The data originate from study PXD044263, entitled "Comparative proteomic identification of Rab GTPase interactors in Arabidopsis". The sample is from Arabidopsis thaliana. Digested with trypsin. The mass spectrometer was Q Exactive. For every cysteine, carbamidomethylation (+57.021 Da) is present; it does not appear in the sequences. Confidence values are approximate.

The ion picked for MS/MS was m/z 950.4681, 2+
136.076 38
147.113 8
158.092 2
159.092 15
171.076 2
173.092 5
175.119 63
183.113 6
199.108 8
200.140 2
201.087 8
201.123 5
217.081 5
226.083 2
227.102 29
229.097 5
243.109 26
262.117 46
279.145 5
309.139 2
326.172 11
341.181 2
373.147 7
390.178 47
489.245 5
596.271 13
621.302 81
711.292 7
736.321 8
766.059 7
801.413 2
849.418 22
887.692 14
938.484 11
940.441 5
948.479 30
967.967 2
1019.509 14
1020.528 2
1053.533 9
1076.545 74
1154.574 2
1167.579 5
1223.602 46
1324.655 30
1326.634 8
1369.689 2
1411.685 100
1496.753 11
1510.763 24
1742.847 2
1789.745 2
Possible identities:
- FNQVSTFGAVLDMVTDR, confident, 99%
Chemical formula: C83H130N22O27S
Calculated mass: 1898.9196 Da
Share of listed intensity explained: 72%
Backbone bonds with an ion: 12 of 16
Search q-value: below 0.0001
Neutral mass: 1898.922 Da
Residues whose order the peaks leave open: F1-N2, M13-D16
Matched peaks: 158.092: y(1)-17, 175.119: y(1), 183.113: internal VT-18, 201.123: internal VT, 217.081: internal TD, 243.109: internal NQ, 262.117: b(2), 373.147: b(3)-17, 390.178: b(3), 489.245: b(4), 621.302: y(5), 736.321: y(6), 849.418: y(7), 948.479: y(8), 1019.509: y(9), 1076.545: y(10), 1223.602: y(11), 1324.655: y(12), 1411.685: y(13), 1510.763: y(14)